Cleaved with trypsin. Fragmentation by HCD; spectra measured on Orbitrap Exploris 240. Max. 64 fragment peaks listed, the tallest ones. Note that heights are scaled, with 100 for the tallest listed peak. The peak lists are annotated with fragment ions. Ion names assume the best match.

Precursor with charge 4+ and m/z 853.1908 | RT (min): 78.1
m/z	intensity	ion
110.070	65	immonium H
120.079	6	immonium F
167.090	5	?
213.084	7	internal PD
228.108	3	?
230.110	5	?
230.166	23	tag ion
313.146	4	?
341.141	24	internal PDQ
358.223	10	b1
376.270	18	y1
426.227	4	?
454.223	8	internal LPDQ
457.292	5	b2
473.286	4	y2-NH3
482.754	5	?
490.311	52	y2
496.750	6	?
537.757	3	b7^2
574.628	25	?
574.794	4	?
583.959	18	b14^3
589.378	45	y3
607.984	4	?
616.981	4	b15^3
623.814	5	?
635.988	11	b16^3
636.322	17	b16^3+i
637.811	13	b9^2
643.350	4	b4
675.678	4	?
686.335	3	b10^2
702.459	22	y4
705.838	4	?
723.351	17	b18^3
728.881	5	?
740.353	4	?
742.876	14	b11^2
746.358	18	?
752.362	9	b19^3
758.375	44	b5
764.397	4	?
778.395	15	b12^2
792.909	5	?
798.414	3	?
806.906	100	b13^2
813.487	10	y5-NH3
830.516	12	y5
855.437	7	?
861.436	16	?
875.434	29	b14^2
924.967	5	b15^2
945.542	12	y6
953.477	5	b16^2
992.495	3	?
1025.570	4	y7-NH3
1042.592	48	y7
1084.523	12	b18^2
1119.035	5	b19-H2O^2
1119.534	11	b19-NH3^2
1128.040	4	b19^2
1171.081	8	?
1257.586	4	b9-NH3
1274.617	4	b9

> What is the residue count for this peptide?
The peptide has 27 residues.

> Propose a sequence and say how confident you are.
(+229.16)-QVGEDC(+57.02)RTVPLAGHVGFDSLPDQLVNK(+229.16) - confident

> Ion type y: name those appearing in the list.
y1, y2, y3, y4, y5, y6 and y7.

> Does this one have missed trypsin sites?
Yes, 1: after R7.

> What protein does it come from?
Septin-6 (Septin6, Q9R1T4), residues 9 to 35.

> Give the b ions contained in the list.
b1, b2, b4, b5, b7, b9, b10, b11, b12, b13, b14, b15, b16, b18 and b19.